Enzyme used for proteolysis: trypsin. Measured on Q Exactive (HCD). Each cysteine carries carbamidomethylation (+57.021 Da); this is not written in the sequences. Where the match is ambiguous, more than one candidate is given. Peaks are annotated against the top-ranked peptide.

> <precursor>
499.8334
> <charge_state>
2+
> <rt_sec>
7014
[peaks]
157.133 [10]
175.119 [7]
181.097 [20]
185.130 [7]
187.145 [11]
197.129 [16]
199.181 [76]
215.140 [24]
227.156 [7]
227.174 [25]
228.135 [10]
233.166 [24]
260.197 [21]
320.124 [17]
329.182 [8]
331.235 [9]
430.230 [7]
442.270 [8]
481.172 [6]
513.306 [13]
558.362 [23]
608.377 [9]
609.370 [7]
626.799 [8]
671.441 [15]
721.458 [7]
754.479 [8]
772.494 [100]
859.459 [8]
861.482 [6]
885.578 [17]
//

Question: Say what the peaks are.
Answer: 260.197 y2 +LK, 331.235 y3 +A, 558.362 y5 +NL, 671.441 y6 +I, 772.494 y7 +T, 885.578 y8 +L, 227.174 b2 +LL, 754.479 y7-18, 721.458 b7-18, 199.181 a2, 157.133 internal LA-28, 185.130 internal LA, 187.145 internal LT-28, 197.129 internal LT-18, 215.140 internal LT, 228.135 internal IN, 329.182 internal TIN, 442.270 internal LTIN

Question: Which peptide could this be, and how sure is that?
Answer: LLTINLALK
Est. probability: 99%
Next best: none in contention

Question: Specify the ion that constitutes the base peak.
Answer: The signal at m/z 772.494 corresponds to y7, namely the last 7 residues (TINLALK), charge 1+.

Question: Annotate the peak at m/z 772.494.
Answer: The signal at m/z 772.494 is annotated y7: the last 7 residues (TINLALK), charge 1+.

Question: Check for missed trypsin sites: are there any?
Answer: The peptide contains none.

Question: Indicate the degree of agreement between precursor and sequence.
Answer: Against the calculated m/z of 499.8341, the error is -1.3 ppm.